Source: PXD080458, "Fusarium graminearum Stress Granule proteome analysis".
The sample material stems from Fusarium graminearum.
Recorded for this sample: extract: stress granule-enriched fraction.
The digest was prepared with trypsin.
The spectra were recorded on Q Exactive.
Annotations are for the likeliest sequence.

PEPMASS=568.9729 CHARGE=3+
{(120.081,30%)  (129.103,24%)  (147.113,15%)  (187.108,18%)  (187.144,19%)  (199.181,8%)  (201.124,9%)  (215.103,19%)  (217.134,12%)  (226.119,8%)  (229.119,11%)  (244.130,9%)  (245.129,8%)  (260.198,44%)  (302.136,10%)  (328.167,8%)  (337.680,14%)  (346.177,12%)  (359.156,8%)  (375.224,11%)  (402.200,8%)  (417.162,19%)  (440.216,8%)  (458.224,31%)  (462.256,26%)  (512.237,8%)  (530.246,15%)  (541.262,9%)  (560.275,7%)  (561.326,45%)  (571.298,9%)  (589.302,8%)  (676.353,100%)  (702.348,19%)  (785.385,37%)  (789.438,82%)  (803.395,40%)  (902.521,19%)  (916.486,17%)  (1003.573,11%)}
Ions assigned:
mz,ion
147.113,y1
260.198,y2
375.224,y3
462.256,y4
561.326,y5
676.353,y6
789.438,y7
902.521,y8
1003.573,y9
215.103,b2
458.224,b4
702.348,b6
803.395,b7
402.200,b7++
916.486,b8
129.103,y1-H2O
440.216,b4-H2O
785.385,b7-H2O
187.108,a2
201.124,int LD-CO
217.134,int PF-CO
229.119,int LD
244.130,int DK
245.129,int PF
302.136,int DVS
328.167,int PFT-H2O
346.177,int PFT
359.156,int DKD
417.162,int DVSD
120.081,immonium F
Suggested sequence: VDKDPFTILDVSDLK
ID confidence: very high, 99%
Modified residues: none; Molecular formula: C77H125N17O26; Share of listed intensity explained: 87%; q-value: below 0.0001; Observed mass: 1703.897 Da